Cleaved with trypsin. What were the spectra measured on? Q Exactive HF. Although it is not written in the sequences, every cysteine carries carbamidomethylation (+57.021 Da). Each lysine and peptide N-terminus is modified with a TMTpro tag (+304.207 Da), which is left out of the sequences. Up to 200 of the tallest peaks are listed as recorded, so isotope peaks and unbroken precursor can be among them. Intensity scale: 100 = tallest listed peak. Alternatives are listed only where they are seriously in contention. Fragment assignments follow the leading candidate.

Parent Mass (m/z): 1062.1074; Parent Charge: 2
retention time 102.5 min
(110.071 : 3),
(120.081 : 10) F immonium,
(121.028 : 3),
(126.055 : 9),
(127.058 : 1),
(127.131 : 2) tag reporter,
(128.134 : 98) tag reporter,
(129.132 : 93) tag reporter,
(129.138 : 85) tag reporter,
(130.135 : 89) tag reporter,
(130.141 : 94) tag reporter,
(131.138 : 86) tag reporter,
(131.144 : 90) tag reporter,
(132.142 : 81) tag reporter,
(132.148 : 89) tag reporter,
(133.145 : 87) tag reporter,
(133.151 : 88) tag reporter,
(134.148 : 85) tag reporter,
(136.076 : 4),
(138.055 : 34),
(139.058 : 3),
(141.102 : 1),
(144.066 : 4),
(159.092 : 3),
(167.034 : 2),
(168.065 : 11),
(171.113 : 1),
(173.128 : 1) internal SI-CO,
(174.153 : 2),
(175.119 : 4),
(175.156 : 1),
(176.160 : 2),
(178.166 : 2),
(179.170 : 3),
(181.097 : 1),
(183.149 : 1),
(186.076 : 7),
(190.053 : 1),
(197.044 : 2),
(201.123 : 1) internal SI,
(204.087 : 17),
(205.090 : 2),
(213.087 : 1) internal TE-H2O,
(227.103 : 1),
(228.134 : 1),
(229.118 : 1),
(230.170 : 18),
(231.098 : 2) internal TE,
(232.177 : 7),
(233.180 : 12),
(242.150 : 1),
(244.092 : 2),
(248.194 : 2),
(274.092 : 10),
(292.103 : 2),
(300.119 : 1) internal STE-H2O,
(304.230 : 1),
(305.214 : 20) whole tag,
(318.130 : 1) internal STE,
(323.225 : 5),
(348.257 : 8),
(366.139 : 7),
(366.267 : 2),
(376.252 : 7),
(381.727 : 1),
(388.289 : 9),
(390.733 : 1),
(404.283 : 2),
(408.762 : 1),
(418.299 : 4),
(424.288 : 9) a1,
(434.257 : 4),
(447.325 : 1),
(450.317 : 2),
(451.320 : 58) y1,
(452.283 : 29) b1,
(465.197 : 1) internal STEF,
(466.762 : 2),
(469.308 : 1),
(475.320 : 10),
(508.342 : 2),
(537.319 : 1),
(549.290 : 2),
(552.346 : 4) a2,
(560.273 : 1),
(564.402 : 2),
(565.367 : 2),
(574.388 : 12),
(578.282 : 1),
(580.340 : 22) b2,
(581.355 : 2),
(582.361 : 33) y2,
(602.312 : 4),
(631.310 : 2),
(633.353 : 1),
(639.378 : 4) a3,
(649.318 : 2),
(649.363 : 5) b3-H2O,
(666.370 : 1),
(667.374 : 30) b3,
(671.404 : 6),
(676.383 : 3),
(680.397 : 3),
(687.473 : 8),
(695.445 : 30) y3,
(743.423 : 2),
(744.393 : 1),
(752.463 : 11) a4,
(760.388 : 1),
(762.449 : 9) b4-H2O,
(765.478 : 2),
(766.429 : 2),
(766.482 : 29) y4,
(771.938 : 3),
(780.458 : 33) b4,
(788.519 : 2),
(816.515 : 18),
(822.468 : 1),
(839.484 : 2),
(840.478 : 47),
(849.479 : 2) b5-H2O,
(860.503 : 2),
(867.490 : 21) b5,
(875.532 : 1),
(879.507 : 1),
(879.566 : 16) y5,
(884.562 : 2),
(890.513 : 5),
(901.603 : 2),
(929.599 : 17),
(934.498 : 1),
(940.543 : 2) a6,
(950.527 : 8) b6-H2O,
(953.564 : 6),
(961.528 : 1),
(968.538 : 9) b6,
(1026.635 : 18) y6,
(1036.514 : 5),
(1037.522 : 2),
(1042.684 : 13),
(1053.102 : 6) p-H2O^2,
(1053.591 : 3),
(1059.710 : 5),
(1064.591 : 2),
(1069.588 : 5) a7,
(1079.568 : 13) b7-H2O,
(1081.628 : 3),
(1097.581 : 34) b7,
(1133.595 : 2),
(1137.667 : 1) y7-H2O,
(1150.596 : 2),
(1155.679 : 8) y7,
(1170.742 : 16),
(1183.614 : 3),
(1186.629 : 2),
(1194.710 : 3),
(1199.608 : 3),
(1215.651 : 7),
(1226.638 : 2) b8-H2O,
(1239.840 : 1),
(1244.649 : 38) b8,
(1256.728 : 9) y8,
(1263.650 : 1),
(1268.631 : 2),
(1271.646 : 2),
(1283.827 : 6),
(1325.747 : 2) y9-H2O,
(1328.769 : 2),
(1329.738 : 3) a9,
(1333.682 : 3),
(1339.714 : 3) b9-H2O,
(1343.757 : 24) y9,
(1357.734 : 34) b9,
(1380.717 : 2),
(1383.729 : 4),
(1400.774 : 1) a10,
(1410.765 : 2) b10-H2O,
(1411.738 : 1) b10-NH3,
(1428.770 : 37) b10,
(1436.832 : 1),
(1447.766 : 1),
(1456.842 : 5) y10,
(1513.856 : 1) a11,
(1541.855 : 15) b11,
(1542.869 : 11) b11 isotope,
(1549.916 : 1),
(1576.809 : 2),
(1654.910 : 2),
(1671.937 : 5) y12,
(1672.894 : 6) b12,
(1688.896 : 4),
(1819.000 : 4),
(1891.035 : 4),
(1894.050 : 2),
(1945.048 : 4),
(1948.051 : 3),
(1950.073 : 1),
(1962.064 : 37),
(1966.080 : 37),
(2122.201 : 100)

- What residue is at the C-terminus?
  That is lysine (K).

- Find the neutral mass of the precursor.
  2122.200 Da [(m/z − 1.00728) × 2].

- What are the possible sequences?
  FQSISTEFLALMK
Match probability: 99%
Alternatives: none in contention

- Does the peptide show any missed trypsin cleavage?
  No.